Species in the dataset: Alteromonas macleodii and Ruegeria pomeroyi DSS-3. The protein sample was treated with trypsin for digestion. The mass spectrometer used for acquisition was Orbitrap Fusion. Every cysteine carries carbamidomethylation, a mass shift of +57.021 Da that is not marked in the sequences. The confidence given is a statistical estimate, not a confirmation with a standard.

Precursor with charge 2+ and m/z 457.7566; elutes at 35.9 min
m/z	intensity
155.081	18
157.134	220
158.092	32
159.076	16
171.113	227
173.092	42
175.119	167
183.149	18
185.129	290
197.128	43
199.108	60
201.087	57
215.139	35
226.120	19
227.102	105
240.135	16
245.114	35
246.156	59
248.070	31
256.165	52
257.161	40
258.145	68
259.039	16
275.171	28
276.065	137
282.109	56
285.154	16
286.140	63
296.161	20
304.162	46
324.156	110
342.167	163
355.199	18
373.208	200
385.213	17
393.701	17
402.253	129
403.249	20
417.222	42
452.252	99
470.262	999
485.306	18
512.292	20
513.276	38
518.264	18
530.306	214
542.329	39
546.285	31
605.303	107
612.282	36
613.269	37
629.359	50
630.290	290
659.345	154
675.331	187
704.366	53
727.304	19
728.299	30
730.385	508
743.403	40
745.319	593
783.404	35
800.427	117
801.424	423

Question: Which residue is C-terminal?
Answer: Arginine, i.e. R.

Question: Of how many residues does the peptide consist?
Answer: Number of residues: 9.

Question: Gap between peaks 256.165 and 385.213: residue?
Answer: The separation is 129.048, consistent with glutamate (E) at residue mass 129.043.

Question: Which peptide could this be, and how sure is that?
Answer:
  IAAEQGVAR (confidence 0.99)

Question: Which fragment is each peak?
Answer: 157.13 = a2; 158.09 = y1-NH3; 175.12 = y1; 185.13 = b2; 246.16 = y2; 256.17 = b3; 285.15 = QGV internal; 385.21 = b4; 402.25 = y4; 513.28 = b5; 530.31 = y5; 659.35 = y6; 730.39 = y7; 783.40 = y8-H2O; 801.42 = y8
Apparently also in the isolation window: GIDCPPEK, 2+, precursor 458.22. Ions: 171.11 = b2; 286.14 = b3; 373.21 = y3; 470.26 = y4; 630.29 = y5; 745.32 = y6